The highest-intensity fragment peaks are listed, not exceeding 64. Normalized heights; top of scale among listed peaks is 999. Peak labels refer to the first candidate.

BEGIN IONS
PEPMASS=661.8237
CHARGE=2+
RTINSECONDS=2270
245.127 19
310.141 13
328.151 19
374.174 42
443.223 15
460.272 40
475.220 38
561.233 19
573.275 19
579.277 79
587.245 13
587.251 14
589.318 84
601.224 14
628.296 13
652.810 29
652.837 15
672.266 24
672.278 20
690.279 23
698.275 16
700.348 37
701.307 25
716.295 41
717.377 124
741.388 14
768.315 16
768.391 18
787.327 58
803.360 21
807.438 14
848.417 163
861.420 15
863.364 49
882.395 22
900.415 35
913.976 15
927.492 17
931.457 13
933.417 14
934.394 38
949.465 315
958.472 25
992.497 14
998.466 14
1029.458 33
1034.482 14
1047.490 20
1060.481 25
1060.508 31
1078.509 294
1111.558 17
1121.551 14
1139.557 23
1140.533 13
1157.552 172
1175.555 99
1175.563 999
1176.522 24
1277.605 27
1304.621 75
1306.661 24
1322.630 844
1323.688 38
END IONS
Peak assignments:
m/z 460.27: y4
m/z 589.32: y5 +E
m/z 717.38: y6 +Q
m/z 848.42: y7 +M
m/z 949.47: y8 +T
m/z 1078.51: y9 +E
m/z 1175.56: y10 +P
m/z 245.13: b2 +FP
m/z 374.17: b3 +E
m/z 475.22: b4 +T
m/z 863.36: b7 +MQE
m/z 934.39: b8 +A
m/z 1047.49: b9 +L
m/z 1176.52: b10 +E
m/z 700.35: y6-17
m/z 931.46: y8-18
m/z 1060.51: y9-18
m/z 1157.55: y10-18
m/z 579.28: y10-18^2+
m/z 716.30: b6-18
m/z 1029.46: b9-18
m/z 652.81: p-18^2+
m/z 1322.63: p
m/z 310.14: internal PET-18
m/z 328.15: internal PET
m/z 587.25: internal PETMQ
Shortlist:
* FPETMQEALEK - 99%
Formula: C58H91N13O20S
Precursor neutral mass: 1321.633 Da

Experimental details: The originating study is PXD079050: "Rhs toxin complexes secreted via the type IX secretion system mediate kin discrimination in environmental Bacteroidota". Origin (species): Chryseobacterium nematophagum. Experimental condition: material: culture supernatant (secreted proteins); time: overnight culture; extract: TCA precipitation. Enzyme used for proteolysis: trypsin. The instrument in this experiment was timsTOF HT.